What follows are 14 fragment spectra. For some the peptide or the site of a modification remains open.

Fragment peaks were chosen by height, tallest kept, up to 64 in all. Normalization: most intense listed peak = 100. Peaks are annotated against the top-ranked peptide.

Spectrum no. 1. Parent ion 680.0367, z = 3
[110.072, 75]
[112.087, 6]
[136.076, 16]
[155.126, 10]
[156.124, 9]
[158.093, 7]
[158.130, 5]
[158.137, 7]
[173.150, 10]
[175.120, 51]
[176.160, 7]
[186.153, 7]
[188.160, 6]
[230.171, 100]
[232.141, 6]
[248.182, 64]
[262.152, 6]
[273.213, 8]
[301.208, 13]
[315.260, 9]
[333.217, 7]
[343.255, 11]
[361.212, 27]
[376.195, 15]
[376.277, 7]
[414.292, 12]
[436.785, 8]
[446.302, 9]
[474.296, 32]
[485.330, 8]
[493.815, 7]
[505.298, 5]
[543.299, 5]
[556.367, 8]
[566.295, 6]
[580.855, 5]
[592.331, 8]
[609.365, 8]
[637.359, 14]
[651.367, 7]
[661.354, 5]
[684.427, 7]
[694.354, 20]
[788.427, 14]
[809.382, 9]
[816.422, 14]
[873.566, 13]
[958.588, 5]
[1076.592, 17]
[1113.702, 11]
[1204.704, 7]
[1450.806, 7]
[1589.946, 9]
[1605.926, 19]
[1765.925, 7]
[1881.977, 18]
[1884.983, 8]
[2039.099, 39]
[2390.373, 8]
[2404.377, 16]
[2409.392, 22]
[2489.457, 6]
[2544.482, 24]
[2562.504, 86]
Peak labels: no assignments
Interpretation: none found

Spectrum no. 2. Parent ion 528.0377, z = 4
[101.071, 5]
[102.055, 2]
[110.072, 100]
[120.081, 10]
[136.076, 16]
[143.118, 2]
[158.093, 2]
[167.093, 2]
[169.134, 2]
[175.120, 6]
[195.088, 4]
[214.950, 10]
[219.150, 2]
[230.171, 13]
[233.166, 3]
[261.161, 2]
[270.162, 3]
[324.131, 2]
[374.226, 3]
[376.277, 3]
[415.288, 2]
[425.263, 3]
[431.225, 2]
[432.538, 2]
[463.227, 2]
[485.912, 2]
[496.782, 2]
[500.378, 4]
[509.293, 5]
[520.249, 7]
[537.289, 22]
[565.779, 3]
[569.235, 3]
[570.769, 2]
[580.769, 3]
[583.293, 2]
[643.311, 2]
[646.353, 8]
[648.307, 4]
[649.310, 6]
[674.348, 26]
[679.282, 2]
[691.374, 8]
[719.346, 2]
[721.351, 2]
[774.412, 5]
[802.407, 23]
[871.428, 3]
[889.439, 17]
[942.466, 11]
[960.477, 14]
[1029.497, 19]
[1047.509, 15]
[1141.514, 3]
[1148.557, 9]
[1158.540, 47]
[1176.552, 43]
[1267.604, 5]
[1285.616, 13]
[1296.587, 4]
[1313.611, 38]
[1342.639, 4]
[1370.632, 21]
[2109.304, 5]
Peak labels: no assignments
Interpretation: unknown

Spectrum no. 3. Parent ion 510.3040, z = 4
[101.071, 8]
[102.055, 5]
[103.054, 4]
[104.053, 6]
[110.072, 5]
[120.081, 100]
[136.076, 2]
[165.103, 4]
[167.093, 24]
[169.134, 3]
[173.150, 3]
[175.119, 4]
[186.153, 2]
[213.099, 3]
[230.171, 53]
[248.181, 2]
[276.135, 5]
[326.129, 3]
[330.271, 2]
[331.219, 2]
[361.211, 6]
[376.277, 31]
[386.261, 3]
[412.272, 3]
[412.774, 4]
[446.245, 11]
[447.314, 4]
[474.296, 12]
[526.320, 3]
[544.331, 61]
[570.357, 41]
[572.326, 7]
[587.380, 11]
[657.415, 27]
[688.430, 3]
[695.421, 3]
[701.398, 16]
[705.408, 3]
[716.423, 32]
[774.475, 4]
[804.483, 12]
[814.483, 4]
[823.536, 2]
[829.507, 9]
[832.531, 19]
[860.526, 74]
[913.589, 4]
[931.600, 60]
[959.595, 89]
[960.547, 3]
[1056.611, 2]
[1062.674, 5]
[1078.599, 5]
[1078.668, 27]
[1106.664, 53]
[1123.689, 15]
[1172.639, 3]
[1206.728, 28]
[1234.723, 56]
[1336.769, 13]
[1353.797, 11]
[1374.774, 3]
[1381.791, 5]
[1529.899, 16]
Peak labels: no assignments
Interpretation: none found

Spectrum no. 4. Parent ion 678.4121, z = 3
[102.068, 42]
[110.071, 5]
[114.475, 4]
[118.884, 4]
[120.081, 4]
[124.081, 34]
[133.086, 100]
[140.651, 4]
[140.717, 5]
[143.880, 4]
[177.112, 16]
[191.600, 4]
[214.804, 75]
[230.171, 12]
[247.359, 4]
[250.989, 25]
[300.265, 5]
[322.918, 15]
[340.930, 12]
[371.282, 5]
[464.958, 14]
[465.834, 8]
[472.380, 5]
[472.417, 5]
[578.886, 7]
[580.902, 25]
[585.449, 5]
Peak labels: no assignments
Interpretation: no confident match

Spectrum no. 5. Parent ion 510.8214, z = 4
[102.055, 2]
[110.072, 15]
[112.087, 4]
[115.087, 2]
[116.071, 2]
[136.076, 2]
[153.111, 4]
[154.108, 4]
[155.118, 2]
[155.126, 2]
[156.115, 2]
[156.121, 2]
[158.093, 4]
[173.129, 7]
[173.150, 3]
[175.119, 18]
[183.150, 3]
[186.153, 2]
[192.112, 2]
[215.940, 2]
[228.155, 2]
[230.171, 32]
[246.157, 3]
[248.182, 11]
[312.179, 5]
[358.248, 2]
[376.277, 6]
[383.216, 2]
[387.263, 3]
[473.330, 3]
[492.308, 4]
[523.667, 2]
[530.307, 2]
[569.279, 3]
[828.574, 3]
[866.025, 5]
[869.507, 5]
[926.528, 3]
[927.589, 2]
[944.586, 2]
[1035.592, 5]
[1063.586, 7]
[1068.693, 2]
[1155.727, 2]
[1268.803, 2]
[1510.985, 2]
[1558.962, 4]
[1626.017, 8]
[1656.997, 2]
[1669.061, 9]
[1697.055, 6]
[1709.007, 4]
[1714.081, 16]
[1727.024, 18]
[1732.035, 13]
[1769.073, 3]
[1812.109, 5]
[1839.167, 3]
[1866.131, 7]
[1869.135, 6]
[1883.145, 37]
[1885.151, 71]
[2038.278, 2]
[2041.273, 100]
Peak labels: no assignments
Interpretation: not identified

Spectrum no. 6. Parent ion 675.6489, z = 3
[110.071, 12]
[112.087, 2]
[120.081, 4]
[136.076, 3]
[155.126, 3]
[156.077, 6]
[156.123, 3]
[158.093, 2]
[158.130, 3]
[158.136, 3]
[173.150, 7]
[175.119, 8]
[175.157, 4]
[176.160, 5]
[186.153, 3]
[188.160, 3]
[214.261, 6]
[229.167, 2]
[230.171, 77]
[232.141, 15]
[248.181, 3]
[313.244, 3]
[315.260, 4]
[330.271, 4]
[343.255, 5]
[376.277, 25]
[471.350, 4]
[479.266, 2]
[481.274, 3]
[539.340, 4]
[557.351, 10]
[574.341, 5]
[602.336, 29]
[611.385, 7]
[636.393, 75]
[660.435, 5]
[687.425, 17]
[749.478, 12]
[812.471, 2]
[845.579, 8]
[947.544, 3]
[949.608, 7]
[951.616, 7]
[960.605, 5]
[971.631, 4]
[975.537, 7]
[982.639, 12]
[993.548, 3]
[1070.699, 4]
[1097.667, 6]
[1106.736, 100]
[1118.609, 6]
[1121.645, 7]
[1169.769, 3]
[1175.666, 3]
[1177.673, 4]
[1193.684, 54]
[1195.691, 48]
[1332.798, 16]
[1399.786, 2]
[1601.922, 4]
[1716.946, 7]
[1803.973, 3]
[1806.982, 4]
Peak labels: no assignments
Interpretation: no reliable match

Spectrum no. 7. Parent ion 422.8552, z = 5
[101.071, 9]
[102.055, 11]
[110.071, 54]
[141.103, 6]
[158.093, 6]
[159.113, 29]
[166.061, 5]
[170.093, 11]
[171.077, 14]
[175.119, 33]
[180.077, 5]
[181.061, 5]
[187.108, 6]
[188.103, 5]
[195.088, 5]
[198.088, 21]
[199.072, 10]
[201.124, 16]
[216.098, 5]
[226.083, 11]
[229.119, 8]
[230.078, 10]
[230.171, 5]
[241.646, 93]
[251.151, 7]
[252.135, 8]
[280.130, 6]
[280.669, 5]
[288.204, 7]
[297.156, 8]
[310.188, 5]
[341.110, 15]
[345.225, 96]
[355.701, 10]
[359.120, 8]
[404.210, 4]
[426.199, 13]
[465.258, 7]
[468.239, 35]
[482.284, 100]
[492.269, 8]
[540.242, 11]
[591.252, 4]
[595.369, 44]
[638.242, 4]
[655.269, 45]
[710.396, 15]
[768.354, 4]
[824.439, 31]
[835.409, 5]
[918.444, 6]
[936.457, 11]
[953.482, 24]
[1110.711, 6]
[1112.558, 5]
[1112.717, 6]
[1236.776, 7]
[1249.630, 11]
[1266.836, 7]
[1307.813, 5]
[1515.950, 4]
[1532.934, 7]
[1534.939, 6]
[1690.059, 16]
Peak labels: no assignments
Interpretation: none found

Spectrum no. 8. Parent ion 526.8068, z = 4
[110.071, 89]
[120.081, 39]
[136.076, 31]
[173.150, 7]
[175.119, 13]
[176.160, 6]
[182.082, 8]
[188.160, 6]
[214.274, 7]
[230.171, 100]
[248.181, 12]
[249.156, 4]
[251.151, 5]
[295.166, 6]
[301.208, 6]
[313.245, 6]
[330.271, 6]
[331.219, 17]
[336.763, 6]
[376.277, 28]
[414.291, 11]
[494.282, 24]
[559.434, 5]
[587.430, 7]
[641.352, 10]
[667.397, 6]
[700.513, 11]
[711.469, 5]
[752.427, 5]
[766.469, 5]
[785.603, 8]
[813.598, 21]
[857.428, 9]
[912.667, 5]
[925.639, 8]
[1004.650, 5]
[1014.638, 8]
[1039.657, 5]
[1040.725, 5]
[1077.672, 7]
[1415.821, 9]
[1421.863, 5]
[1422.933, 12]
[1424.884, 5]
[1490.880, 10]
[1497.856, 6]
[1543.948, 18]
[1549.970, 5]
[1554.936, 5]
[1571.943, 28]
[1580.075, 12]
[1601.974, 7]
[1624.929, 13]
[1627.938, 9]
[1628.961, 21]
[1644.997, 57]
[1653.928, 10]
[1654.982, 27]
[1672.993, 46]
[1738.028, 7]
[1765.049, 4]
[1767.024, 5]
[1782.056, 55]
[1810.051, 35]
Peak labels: no assignments
Interpretation: unknown

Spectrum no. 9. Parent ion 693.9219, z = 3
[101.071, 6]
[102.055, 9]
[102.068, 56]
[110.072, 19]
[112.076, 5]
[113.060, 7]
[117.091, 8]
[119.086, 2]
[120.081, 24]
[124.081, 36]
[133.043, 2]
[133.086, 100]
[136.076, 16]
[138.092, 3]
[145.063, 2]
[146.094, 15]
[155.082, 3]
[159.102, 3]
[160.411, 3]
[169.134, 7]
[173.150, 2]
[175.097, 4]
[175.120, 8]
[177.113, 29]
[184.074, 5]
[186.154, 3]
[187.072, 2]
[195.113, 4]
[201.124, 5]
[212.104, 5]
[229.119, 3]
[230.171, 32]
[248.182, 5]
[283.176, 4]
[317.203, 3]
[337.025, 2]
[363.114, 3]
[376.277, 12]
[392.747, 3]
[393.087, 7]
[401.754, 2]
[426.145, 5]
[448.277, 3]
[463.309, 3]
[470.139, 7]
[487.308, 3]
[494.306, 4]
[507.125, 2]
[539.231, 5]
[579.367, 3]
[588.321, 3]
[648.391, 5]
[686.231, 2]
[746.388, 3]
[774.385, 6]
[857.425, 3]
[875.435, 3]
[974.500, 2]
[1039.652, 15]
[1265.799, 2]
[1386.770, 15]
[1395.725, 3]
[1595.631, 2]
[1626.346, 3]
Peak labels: no assignments
Interpretation: no confident match

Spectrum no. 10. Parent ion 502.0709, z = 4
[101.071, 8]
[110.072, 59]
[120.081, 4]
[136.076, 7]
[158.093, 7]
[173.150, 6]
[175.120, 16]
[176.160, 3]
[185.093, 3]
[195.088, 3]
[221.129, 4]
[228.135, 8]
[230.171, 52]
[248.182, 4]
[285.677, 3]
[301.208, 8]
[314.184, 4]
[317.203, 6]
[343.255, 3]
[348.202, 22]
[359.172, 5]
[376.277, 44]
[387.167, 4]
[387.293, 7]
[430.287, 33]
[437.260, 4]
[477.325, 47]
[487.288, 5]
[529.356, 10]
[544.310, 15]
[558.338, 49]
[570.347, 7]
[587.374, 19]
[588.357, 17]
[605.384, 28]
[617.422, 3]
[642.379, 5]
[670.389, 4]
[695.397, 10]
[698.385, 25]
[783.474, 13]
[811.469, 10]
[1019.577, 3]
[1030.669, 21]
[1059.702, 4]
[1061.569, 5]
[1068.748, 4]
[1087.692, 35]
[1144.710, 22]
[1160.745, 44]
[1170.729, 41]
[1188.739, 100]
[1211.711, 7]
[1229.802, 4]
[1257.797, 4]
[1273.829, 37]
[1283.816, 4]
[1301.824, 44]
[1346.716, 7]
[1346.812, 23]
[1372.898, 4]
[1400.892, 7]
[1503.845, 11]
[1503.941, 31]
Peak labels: no assignments
Interpretation: no reliable match

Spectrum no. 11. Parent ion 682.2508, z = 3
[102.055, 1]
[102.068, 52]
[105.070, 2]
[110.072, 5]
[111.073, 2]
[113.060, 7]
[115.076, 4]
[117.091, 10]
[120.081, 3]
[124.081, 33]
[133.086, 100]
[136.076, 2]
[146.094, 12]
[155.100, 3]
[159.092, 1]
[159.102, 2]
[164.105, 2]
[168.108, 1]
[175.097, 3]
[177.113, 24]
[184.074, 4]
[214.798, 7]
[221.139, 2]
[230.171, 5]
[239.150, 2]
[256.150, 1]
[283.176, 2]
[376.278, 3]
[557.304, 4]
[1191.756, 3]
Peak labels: no assignments
Interpretation: not identified

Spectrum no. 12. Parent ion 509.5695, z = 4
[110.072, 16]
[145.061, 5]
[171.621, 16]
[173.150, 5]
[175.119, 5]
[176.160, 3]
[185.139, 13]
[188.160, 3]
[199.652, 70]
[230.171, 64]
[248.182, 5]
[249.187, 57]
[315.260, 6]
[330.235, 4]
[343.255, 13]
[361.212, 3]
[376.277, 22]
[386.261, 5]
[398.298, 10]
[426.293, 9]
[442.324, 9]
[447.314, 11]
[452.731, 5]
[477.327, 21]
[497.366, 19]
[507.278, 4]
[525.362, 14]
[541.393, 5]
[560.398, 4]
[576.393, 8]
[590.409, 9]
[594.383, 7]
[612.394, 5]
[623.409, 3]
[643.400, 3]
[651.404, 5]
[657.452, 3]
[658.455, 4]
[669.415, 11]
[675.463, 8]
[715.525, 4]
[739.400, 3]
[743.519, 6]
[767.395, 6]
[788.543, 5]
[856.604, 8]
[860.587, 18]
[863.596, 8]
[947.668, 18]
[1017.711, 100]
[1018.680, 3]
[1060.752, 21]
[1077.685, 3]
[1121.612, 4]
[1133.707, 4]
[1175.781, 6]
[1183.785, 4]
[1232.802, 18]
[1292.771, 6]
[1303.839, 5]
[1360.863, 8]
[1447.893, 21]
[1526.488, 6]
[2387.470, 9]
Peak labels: no assignments
Interpretation: unidentified

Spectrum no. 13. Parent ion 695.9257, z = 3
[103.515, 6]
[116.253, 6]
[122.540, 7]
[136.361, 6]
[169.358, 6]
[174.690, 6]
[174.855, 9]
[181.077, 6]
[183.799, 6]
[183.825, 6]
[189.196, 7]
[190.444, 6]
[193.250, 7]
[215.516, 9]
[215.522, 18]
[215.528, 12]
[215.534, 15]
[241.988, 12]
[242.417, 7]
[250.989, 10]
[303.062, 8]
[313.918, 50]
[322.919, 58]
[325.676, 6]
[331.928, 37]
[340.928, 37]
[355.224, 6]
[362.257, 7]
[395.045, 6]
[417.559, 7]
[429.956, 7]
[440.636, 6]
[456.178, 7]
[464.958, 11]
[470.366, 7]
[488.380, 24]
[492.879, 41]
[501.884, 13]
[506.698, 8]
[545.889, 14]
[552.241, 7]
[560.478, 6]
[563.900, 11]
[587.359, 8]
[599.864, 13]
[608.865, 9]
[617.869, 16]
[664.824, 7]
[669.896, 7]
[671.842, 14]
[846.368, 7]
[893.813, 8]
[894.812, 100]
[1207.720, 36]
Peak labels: no assignments
Interpretation: no reliable match

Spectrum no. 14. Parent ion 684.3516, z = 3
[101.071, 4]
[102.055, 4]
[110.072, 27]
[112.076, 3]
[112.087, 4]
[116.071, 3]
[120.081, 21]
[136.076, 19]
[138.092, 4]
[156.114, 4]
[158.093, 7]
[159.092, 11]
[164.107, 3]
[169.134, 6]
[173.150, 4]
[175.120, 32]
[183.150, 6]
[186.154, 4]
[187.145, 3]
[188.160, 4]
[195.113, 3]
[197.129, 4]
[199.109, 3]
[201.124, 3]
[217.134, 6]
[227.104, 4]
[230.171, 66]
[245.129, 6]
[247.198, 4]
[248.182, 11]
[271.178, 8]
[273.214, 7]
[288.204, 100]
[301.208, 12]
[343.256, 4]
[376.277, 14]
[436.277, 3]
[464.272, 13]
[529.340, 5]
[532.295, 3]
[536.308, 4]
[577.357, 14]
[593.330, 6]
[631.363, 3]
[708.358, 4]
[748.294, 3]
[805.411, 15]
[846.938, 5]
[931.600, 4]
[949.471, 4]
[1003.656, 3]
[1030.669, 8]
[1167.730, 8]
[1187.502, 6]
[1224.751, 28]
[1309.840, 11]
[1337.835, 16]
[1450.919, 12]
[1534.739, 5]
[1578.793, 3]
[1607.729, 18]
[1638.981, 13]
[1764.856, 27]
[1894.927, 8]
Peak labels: no assignments
Interpretation: no reliable match

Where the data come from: The origin of the sample is Homo sapiens. Tryptic digestion, TMT 10-plex labelling of eight samples, pooling, basic reversed-phase HPLC into 12 fractions; each fraction analysed directly for proteome and after phosphopeptide enrichment; HCD on Q Exactive HF-X; MaxQuant/Andromeda peak lists. Digest: trypsin. The instrument in this experiment was Q Exactive HF-X. Fragment m/z values are singly charged equivalents where a charge could be assigned, and as recorded otherwise.